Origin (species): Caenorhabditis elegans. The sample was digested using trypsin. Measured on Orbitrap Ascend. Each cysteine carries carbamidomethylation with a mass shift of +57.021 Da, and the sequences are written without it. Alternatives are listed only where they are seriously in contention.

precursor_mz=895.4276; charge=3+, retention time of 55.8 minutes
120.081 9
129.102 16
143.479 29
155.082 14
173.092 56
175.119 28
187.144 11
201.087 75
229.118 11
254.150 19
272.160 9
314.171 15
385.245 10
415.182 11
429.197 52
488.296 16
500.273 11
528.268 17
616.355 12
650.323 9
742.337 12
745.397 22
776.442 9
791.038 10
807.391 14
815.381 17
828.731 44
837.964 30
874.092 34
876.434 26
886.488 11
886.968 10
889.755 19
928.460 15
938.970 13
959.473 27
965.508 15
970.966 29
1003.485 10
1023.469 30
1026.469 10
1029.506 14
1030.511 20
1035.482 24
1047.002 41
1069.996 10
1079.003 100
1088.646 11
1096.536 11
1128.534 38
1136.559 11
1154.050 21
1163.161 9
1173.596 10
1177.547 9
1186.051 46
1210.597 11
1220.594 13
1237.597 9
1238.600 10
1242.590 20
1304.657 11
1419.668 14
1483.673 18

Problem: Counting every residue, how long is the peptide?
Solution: Residues: 23.

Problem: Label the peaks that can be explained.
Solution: 175.119 -> y1 +R; 488.296 -> y4 +GQK; 616.355 -> y5 +Q; 745.397 -> y6 +E; 876.434 -> y7 +M; 1023.469 -> y8 +M(ox); 1136.559 -> y9 +I; 1237.597 -> y10 +T; 1483.673 -> y12 +DM; 742.337 -> y12^2; 970.966 -> y16^2; 1035.482 -> y17^2 +E; 1079.003 -> y18^2 +S; 1128.534 -> y19^2 +V; 1186.051 -> y20^2 +D; 791.038 -> y20^3; 1242.590 -> y21^2 +L; 828.731 -> y21^3; 201.087 -> b2 +AE; 314.171 -> b3 +L; 429.197 -> b4 +D; 528.268 -> b5 +V; 959.473 -> y8-CH4SO; 1173.596 -> y10-CH4SO; 1419.668 -> y12-CH4SO; 938.970 -> y16-CH4SO^2; 1003.485 -> y17-CH4SO^2; 1026.469 -> y17-H2O^2; 1047.002 -> y18-CH4SO^2; 1069.996 -> y18-H2O^2; 1096.536 -> y19-CH4SO^2; 1154.050 -> y20-CH4SO^2; 1177.547 -> y20-NH3^2; 1210.597 -> y21-CH4SO^2; 173.092 -> a2; 500.273 -> a5; 874.092 -> precursor-CH4SO^3; 889.755 -> precursor-NH3^3; 229.118 -> LD internal; 1238.600 -> y10+i

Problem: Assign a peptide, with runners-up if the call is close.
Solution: AELDVSESELKDMTIM(ox)MEQGQKR
How sure: very likely
Likely co-fragmented peptide: LSALINSGGNYESCSVTIM(ox)FQM(ox)VK/3 at m/z 894.42, with 272.160 -> b3; 385.245 -> b4; 815.381 -> y6; 928.460 -> y7; 1029.506 -> y8